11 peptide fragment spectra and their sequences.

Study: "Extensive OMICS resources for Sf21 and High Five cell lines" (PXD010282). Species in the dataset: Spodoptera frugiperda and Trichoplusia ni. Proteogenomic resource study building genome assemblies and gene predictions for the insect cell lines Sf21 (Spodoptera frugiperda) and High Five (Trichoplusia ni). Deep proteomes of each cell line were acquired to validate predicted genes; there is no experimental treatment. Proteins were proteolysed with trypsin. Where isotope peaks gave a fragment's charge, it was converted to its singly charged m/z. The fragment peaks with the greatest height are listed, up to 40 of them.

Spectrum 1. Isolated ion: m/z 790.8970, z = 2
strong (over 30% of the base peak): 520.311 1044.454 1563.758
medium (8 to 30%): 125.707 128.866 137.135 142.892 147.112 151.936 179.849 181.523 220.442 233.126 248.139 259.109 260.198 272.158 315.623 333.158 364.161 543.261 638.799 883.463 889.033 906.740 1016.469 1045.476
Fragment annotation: {"520.311": "y(4)", "1044.454": "b(9)-NH3", "883.463": "y(7)", "147.112": "y(1)", "248.139": "a(2)", "543.261": "b(5)-H2O", "260.198": "y(2)", "364.161": "int(HPE)", "333.158": "b(3)", "259.109": "b(2)-NH3"}
Suggested sequence: QFGIDHPEHPYIK
Estimated probability: 90%
Other possibilities: none

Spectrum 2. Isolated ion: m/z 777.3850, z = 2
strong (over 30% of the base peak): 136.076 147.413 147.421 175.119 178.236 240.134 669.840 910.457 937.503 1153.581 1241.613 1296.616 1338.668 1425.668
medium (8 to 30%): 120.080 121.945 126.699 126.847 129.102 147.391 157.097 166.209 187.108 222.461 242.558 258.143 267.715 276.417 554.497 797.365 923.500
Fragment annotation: {"1425.668": "y(12)", "175.119": "y(1)", "910.457": "y(7)", "1296.616": "y(11)", "240.134": "b(2)-H2O", "258.143": "b(2)", "797.365": "y(6)", "120.080": "imm F"}
Suggested sequence: KEDGTLLC[Carbamidomethyl]DSFIR
Estimated probability: 90%
Other possibilities: none

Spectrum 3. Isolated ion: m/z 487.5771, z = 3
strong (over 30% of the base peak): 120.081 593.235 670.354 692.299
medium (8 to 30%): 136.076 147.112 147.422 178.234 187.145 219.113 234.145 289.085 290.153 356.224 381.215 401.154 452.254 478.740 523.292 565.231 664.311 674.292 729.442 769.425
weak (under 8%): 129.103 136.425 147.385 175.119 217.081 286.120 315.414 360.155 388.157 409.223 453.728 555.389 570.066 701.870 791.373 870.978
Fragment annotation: {"670.354": "y(6)", "593.235": "b(5)", "692.299": "b(6)", "120.081": "imm F", "523.292": "y(5)", "290.153": "int(FAA)", "674.292": "b(6)-H2O", "381.215": "y(3)", "664.311": "a(6)", "147.112": "y(1)", "769.425": "y(7)", "452.254": "y(4)", "234.145": "y(2)", "219.113": "int(FA)", "791.373": "b(7)", "129.103": "y(1)-H2O"}
Suggested sequence: HPDENVVFAAFSK
Estimated probability: 99%
Other possibilities: none

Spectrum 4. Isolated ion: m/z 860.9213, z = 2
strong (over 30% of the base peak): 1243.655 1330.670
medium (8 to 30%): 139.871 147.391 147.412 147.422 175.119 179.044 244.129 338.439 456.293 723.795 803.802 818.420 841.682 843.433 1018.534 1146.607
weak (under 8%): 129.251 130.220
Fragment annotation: {"1243.655": "y(13)", "1330.670": "y(14)", "818.420": "y(8)", "1018.534": "y(10)", "175.119": "y(1)", "1146.607": "y(12)", "244.129": "b(3)", "456.293": "y(4)"}
Suggested sequence: SGVM[Oxidation]SPGASLSGMSPLAR
Estimated probability: 90%
Other possibilities: none

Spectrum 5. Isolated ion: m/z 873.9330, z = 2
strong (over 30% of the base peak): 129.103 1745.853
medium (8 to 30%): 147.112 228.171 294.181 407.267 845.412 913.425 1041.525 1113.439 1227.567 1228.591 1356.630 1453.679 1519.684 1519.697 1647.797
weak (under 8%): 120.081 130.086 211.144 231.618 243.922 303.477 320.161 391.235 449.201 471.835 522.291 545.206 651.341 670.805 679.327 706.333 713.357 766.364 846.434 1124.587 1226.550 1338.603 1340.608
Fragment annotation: {"129.103": "y(1)-H2O", "1519.697": "y(12)", "294.181": "y(2)", "1041.525": "y(8)", "1647.797": "y(13)", "1356.630": "y(11)", "147.112": "y(1)", "228.171": "b(2)", "407.267": "y(3)", "913.425": "y(7)", "1453.679": "b(12)", "120.081": "imm F", "391.235": "b(3)", "1340.608": "b(11)", "651.341": "y(5)", "130.086": "y(1)-NH3", "670.805": "b(11) 2+", "1338.603": "y(11)-H2O", "766.364": "y(6)", "522.291": "y(4)", "706.333": "b(6)", "211.144": "b(2)-NH3"}
Suggested sequence: VKYEGEKFDEDLFK
Estimated probability: 99%
Other possibilities: none

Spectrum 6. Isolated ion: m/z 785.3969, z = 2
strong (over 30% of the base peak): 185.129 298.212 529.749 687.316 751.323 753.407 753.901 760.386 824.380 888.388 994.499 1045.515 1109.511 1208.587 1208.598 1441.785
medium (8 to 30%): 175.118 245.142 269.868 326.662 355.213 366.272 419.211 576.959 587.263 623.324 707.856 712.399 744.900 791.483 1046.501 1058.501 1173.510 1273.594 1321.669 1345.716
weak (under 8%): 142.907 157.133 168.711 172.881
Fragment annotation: {"185.129": "b(2)", "824.380": "y(7)-CH4SO", "1109.511": "y(10)-CH4SO", "1208.587": "y(11)-CH4SO", "298.212": "b(3)", "751.323": "y(6)", "888.388": "y(7)", "529.749": "y(9) 2+", "1321.669": "y(12)-CH4SO", "1058.501": "y(9)", "419.211": "y(3)", "1173.510": "y(10)", "587.263": "y(10) 2+", "175.118": "y(1)", "157.133": "a(2)"}
Suggested sequence: LAIVDGLHGM[Oxidation]QPM[Oxidation]R
Estimated probability: 99%
Other possibilities: none

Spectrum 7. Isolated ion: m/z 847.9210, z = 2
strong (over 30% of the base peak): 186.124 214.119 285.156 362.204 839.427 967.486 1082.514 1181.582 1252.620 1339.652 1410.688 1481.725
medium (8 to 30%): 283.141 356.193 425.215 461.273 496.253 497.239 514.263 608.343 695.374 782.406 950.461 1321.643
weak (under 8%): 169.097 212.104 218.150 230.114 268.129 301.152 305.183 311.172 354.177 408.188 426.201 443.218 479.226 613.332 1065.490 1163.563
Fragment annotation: {"1082.514": "y(11)", "214.119": "b(2)", "1339.652": "y(14)", "186.124": "a(2)", "1181.582": "y(12)", "285.156": "b(3)", "839.427": "y(9)", "1410.688": "y(15)", "1252.620": "y(13)", "1481.725": "y(16)", "362.204": "y(4)", "967.486": "y(10)", "950.461": "y(10)-NH3", "461.273": "y(5)", "356.193": "b(4)", "608.343": "y(6)", "425.215": "b(5)-H2O", "695.374": "y(7)", "782.406": "y(8)", "496.253": "b(6)-H2O", "514.263": "b(6)", "1321.643": "y(14)-H2O", "497.239": "b(6)-NH3", "212.104": "int(AAS-H2O)", "1065.490": "y(11)-NH3", "305.183": "y(3)", "1163.563": "y(12)-H2O", "268.129": "b(3)-NH3", "230.114": "int(AAS)", "301.152": "int(AASA)", "218.150": "y(2)", "426.201": "b(5)-NH3", "613.332": "b(7)"}
Suggested sequence: NVAASAVDQGSSFVGSAK
Estimated probability: 99%
Other possibilities: none

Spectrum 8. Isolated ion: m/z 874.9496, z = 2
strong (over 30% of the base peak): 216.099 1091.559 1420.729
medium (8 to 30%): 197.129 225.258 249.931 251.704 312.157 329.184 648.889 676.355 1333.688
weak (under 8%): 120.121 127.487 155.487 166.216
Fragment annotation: {"216.099": "b(2)", "1091.559": "y(10)", "1420.729": "y(13)", "676.355": "y(6)", "329.184": "b(3)", "1333.688": "y(12)", "312.157": "b(3)-NH3"}
Suggested sequence: SQLSELTNTVTELGEK
Estimated probability: 90%
Other possibilities: none

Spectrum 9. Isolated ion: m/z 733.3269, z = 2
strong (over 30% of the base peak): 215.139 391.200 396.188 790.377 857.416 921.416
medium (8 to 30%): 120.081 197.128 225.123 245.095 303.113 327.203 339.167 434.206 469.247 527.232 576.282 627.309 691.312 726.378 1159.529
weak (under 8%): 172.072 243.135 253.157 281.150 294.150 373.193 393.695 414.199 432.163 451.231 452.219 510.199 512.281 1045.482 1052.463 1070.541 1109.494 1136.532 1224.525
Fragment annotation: {"391.200": "y(3)", "921.416": "y(8)", "396.188": "b(4)-H2O", "215.139": "a(2)", "790.377": "y(7)", "857.416": "y(8)-CH4SO", "691.312": "y(6)", "327.203": "y(3)-CH4SO", "576.282": "y(5)", "339.167": "b(3)-H2O", "627.309": "y(6)-CH4SO", "1159.529": "y(11)-CH4SO", "726.378": "y(7)-CH4SO", "527.232": "b(5)-H2O", "245.095": "int(PM[Oxidation])", "225.123": "b(2)-H2O", "303.113": "int(NGM)", "512.281": "y(5)-CH4SO", "1109.494": "y(10)", "1045.482": "y(10)-CH4SO", "243.135": "b(2)", "172.072": "int(NG)", "1052.463": "y(9)", "294.150": "y(2)", "373.193": "y(3)-H2O", "414.199": "b(4)"}
Suggested sequence: ELNGMMVDGQPM[Oxidation]K
Estimated probability: 99%
Other possibilities: none

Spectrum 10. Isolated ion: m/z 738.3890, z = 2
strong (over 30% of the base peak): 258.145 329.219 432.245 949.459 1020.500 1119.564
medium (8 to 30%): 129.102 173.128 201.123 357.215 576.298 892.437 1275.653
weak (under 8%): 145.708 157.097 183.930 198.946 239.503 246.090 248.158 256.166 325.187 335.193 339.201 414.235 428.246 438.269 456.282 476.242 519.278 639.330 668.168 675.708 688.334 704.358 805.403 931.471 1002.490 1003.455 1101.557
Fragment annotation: {"1020.500": "y(11)", "1119.564": "y(12)", "949.459": "y(10)", "258.145": "b(3)", "432.245": "y(4)", "329.219": "a(4)", "357.215": "b(4)", "173.128": "a(2)", "201.123": "b(2)", "576.298": "y(6)", "1275.653": "y(14)", "129.102": "y(1)-H2O", "892.437": "y(9)", "456.282": "b(5)", "339.201": "b(4)-H2O", "1101.557": "y(12)-H2O", "704.358": "y(7)", "256.166": "int(GVV)", "805.403": "y(8)", "519.278": "y(5)", "157.097": "int(GV)", "438.269": "b(5)-H2O", "414.235": "y(4)-H2O", "248.158": "y(2)", "1002.490": "y(11)-H2O", "335.193": "y(3)"}
Suggested sequence: SLGVVAGSTQGSPSTK
Estimated probability: 99%
Other possibilities: none

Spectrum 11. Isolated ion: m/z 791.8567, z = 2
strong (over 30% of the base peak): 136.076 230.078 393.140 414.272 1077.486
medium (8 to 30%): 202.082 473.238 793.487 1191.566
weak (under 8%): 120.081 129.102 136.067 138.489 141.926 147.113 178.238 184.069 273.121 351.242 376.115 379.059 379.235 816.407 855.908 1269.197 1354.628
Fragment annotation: {"1077.486": "y(8)", "393.140": "b(3)", "136.076": "imm Y", "230.078": "b(2)", "473.238": "y(3)", "202.082": "a(2)", "376.115": "b(3)-NH3", "129.102": "y(1)-H2O", "147.113": "y(1)", "120.081": "imm F"}
Suggested sequence: NDYIFDNEVYYK
Estimated probability: 90%
Other possibilities: none